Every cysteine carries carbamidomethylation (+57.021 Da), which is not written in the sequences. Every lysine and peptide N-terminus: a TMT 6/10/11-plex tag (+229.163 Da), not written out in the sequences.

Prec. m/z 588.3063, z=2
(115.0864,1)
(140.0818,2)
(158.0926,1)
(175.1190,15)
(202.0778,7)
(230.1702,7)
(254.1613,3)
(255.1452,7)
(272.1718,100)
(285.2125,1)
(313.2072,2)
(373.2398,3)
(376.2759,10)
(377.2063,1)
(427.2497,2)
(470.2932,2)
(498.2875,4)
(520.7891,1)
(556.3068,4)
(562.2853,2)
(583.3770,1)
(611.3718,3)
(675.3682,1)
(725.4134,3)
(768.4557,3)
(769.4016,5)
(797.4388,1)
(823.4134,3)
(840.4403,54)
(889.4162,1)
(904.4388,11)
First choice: M(ox)NAINDPR (99%)
Formula: C45[13C]4H83N14[15N]O16S; Intensity explained: 84%; Residues whose order the peaks leave open: N2-A3, N5-D6
Annotation:
ion	m/z
y(1)-NH3	158.0926
y(1)	175.1190
cleaved tag	230.1702
y(2)-H2O	254.1613
y(2)-NH3	255.1452
y(2)	272.1718
b(1)	377.2063
b(2)-CH4SO	427.2497
b(3)-CH4SO	498.2875
parent-CH4SO^2+	556.3068
b(3)	562.2853
b(4)-CH4SO	611.3718
b(4)	675.3682
b(5)-CH4SO	725.4134
b(6)-CH4SO	840.4403
b(6)	904.4388

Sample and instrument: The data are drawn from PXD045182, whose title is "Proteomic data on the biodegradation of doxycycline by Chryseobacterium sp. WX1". Species: Chryseobacterium sp. P567. Digestion was done with trypsin. The peptide ions were fragmented by HCD; the mass spectrometer was Orbitrap Exploris 480.